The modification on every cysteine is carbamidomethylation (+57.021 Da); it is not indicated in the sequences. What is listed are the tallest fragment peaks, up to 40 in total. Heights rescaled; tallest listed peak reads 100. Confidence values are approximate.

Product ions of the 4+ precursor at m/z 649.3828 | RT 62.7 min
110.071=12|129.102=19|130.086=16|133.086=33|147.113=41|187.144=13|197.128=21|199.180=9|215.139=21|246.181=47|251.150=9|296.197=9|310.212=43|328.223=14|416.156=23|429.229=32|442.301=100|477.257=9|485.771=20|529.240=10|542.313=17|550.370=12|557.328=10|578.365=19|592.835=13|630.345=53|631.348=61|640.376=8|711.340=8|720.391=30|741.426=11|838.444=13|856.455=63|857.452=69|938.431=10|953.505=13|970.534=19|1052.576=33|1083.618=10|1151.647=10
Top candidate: NTKRNRLREKLTLLHYDPVVK isolated at M+1
Reliability: fairly high
PTMs: none | Molecular formula: C115H197N37O31 | Intensity explained: 63% | Bonds covered: 9 of 20 | Source protein: Large ribosomal subunit protein bL33m (MRPL33, O75394) | Protein positions: 31-51 | Organism: Homo sapiens | Order taken from the database: N1-L11, P18-V19
Ions assigned: 147.113 y1, 246.181 y2, 442.301 y4, 557.328 y5, 720.391 y6, 857.452 y7, 429.229 y7^2, 970.534 y8, 485.771 y8^2, 1083.618 y9, 542.313 y9^2, 592.835 y10^2, 129.102 y1-H2O, 130.086 y1-NH3, 328.223 y3-NH3, 953.505 y8-NH3, 477.257 y8-NH3^2, 1151.647 b9-NH3, 640.376 b10-NH3^2, 187.144 LT-CO internal, 197.128 PV internal, 215.139 LT internal, 251.150 LH internal, 296.197 PVV internal, 416.156 HYD internal, 529.240 LHYD internal, 110.071 H immonium

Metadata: Organism of origin: Homo sapiens. How were the ions fragmented? By HCD.